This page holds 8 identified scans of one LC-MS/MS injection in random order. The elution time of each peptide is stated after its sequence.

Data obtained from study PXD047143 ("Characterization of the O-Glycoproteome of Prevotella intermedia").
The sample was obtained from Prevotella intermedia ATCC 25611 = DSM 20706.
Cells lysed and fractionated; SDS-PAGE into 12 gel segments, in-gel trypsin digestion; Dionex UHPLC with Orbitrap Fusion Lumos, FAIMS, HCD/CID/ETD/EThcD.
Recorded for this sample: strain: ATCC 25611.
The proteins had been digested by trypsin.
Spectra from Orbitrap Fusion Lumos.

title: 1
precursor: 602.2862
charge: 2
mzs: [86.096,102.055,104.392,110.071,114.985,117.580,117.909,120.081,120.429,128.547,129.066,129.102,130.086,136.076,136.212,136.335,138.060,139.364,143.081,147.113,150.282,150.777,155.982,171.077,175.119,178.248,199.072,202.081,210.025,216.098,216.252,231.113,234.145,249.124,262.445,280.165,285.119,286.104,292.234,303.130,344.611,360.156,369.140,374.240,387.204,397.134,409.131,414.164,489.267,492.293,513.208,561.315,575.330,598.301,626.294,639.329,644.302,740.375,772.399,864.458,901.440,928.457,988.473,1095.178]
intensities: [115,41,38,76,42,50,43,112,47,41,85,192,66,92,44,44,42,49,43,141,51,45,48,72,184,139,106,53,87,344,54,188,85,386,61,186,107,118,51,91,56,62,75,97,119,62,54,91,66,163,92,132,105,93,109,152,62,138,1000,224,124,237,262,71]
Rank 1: TNSEPWDNLK
Est. probability: 99%
Peak identities:
y1 147.113
y3 374.240
y4 489.267
y6 772.399
y7 901.440
y8 988.473
b2 216.098
b3 303.130
y1-H2O 129.102
y1-NH3 130.086
b2-NH3 199.072
b3-H2O 285.119
b3-NH3 286.104
b4-H2O 414.164
internal-PWDN 513.208
internal-PWDNL 626.294
Imm-L/I 86.096
Imm-E 102.055
Eluted at 32.4 min

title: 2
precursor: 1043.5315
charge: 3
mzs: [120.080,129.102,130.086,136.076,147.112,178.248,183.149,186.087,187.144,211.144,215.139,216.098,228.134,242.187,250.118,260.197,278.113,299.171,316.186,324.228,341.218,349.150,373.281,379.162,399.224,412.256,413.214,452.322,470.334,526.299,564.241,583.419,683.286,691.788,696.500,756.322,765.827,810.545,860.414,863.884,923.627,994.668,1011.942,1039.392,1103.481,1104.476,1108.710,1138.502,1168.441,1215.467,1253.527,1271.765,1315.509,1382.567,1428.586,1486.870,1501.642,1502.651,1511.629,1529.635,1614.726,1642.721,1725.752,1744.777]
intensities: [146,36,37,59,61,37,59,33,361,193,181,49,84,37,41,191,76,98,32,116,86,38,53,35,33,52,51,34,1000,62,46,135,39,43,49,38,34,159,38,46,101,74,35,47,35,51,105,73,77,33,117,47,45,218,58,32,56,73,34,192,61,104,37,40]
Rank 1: TLTTDDGRYDDEFLTNYNAINIIPLLK
Est. probability: 99%
Peak identities:
y1 147.112
y2 260.197
y3 373.281
y3++ 187.144
y4 470.334
y5 583.419
y6 696.500
y7 810.545
y8 923.627
y9 994.668
y10 1108.710
y11 1271.765
y13 1486.870
b2 215.139
b3 316.186
b8 860.414
b10 1138.502
b11 1253.527
b12 1382.567
b12++ 691.788
b13 1529.635
b14 1642.721
b19++ 1103.481
y1-H2O 129.102
y1-NH3 130.086
y2-H2O 242.187
y4-H2O 452.322
b4-H2O 399.224
b13-H2O 1511.629
b13-H2O++ 756.322
b15-H2O 1725.752
b15-NH3++ 863.884
a13 1501.642
a14 1614.726
internal-IP-CO 183.149
internal-NA 186.087
internal-IP 211.144
internal-TN 216.098
internal-IN 228.134
internal-NY-CO 250.118
internal-NY 278.113
internal-NAI 299.171
internal-IIP 324.228
internal-INI 341.218
internal-YNA 349.150
internal-TNY 379.162
internal-AINI 412.256
internal-NAIN 413.214
Imm-F 120.080
Imm-Y 136.076
a13 13C 1502.651
Eluted at 57.1 min

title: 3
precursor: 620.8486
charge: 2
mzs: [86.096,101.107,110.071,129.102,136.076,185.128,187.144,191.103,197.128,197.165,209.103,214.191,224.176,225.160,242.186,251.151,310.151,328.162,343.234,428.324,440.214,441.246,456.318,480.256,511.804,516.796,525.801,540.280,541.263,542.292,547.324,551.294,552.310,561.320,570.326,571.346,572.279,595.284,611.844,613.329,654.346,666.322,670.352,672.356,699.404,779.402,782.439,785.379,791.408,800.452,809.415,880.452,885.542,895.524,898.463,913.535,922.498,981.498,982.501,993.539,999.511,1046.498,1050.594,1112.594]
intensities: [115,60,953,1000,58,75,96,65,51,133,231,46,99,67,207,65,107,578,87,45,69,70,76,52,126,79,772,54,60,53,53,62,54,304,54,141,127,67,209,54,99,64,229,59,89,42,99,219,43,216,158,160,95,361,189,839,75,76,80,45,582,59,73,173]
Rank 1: KLTLDGATIHAT
Est. probability: 99%
Peak identities:
y2 191.103
y3 328.162
y4 441.246
y5 542.292
y6 613.329
y7 670.352
y8 785.379
y9 898.463
y10 999.511
y11 1112.594
b2 242.186
b3 343.234
b4 456.318
b5 571.346
b7 699.404
b8 800.452
b9 913.535
b10 1050.594
b10++ 525.801
b11++ 561.320
y3-H2O 310.151
y9-H2O 880.452
y10-H2O 981.498
b2-H2O 224.176
b2-NH3 225.160
b8-H2O 782.439
b9-H2O 895.524
b10-H2O++ 516.796
b11-H2O++ 552.310
a1 101.107
a2 214.191
a4 428.324
a9 885.542
p-H2O++ 611.844
internal-HA 209.103
internal-IH 251.151
Imm-L/I 86.096
Imm-H 110.071
y10-H2O 13C 982.501
Eluted at 28.5 min

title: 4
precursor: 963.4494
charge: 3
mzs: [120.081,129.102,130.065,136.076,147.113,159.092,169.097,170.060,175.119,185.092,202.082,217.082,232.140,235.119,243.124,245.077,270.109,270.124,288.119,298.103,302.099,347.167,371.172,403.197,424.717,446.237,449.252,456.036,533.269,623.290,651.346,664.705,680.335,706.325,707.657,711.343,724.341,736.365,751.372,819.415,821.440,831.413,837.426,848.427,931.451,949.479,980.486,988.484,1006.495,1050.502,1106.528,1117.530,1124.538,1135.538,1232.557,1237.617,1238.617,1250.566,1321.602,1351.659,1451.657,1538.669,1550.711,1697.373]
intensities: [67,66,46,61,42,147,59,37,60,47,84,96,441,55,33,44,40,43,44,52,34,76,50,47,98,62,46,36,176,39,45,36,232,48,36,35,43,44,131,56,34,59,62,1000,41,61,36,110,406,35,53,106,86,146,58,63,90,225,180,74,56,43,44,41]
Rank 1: WTTPHTIE(me)SGLNSEADEGTPAFSVDGR
Est. probability: 90%
Peak identities:
y1 175.119
y2 232.140
y3 347.167
y4 446.237
y5 533.269
y6 680.335
y7 751.372
y8 848.427
y8++ 424.717
y9 949.479
y10 1006.495
y11 1135.538
y12 1250.566
y13 1321.602
b5 623.290
b6 724.341
b7 837.426
b8 980.486
b10 1124.538
b11 1237.617
b12 1351.659
y10-H2O 988.484
y11-H2O 1117.530
y12-H2O 1232.557
b2-H2O 270.124
b3-H2O 371.172
b6-H2O 706.325
b7-H2O 819.415
b10-H2O 1106.528
b13-NH3++ 711.343
b14-NH3 1550.711
internal-PA 169.097
internal-NS 202.082
internal-SE 217.082
internal-PH 235.119
internal-DE 245.077
internal-E(me)SG-H2O 270.109
internal-E(me)SG 288.119
internal-DEG 302.099
internal-PAFS 403.197
internal-PHTI 449.252
Imm-F 120.081
Imm-W 159.092
b11 13C 1238.617
Eluted at 42.2 min

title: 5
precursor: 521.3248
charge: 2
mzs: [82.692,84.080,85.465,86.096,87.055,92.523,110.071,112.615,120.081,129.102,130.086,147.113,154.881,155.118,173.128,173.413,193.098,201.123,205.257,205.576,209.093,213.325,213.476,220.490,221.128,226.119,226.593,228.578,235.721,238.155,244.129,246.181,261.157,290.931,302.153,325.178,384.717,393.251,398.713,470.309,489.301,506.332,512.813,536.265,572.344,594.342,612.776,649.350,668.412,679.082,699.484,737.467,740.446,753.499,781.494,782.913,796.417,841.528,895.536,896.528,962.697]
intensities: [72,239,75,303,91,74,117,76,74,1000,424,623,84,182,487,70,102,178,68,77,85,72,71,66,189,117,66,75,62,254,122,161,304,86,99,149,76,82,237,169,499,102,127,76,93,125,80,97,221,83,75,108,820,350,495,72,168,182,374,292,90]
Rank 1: SLLRPTINK
Est. probability: 99%
Peak identities:
y1 147.113
y2 261.157
y5 572.344
y7 841.528
b2 201.123
b4 470.309
b6 668.412
b7 781.494
b8 895.536
y1-H2O 129.102
y1-NH3 130.086
y2-NH3 244.129
a2 173.128
a7 753.499
p-NH3++ 512.813
Imm-K-NH3 84.080
Imm-L/I 86.096
Imm-N 87.055
Eluted at 24.5 min

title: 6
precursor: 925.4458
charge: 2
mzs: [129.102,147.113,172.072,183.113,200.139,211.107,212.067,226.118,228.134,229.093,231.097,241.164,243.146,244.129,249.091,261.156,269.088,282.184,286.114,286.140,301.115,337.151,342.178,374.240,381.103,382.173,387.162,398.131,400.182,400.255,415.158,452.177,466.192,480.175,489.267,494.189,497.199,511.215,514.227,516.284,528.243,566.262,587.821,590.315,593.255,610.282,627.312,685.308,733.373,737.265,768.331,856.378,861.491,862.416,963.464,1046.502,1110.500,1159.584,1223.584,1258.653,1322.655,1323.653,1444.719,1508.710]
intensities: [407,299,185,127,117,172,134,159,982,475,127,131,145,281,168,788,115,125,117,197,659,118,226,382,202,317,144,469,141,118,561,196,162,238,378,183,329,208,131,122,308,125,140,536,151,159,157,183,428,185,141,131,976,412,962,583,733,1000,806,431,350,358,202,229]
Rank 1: INNGEVLM(ox)TEE(me)TDLNK
Est. probability: 85%
Peak identities:
y1 147.113
y2 261.156
y3 374.240
y4 489.267
y5 590.315
y6 733.373
y7 862.416
y8 963.464
y9 1110.500
y10 1223.584
y11 1322.655
y13 1508.710
b2 228.134
b3 342.178
b5 528.243
b6 627.312
y1-H2O 129.102
y2-H2O 243.146
y2-NH3 244.129
y9-CH4SO 1046.502
y10-CH4SO 1159.584
y11-CH4SO 1258.653
y13-CH4SO 1444.719
b2-NH3 211.107
b4-NH3 382.173
b5-NH3 511.215
b6-NH3 610.282
a2 200.139
internal-NG 172.072
internal-NN 229.093
internal-TE 231.097
internal-M(ox)T 249.091
internal-NNG 286.114
internal-GEV 286.140
internal-NGE 301.115
internal-NGEV 400.182
internal-NNGE 415.158
y11 13C 1323.653
Eluted at 35.4 min

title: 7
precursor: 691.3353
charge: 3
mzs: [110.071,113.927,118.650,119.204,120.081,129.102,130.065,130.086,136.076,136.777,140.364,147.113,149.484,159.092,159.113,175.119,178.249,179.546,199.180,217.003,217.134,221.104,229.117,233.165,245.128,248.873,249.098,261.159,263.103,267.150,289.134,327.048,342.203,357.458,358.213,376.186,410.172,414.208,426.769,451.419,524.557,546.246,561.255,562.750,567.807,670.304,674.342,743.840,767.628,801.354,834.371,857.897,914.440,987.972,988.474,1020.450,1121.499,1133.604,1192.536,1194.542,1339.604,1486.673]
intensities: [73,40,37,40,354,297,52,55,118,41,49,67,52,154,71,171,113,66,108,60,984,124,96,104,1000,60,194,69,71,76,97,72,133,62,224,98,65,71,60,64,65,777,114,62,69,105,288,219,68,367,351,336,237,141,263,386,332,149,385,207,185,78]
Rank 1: PFIIDFFATWC(cam)KPC(cam)NR
Est. probability: 99%
Peak identities:
y1 175.119
y4 546.246
y5 674.342
y6 834.371
y7 1020.450
y8 1121.499
y8++ 561.255
y9 1192.536
y10 1339.604
y10++ 670.304
y11 1486.673
y11++ 743.840
y12++ 801.354
y13++ 857.897
y14++ 914.440
y15++ 987.972
b2 245.128
b3 358.213
a2 217.134
internal-ID 229.117
internal-FI-CO 233.165
internal-FI 261.159
internal-DF 263.103
internal-C(cam)K 289.134
internal-IID 342.203
internal-IDF 376.186
internal-DFF 410.172
Imm-F 120.081
Imm-W 159.092
y15++ 13C 988.474
Eluted at 52.8 min

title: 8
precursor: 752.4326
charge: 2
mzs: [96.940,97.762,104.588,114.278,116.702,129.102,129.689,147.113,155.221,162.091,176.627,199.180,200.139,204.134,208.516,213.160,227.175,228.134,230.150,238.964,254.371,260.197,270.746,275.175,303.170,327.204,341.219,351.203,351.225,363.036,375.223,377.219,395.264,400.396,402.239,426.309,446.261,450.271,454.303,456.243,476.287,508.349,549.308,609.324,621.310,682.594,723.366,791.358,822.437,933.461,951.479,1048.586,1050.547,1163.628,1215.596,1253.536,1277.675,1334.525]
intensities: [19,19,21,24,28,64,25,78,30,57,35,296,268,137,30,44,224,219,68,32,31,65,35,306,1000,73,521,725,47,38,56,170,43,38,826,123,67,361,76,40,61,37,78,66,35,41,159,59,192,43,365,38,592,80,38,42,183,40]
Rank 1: LLNIVEVNYADLK
Est. probability: 90%
Peak identities:
y1 147.113
y2 260.197
y3 375.223
y4 446.261
y5 609.324
y6 723.366
y7 822.437
y8 951.479
y9 1050.547
y10 1163.628
y11 1277.675
b2 227.175
b3 341.219
b4 454.303
y1-H2O 129.102
y8-H2O 933.461
a2 199.180
a4 426.309
internal-NIV 327.204
internal-NIVE 456.243
Eluted at 46.7 min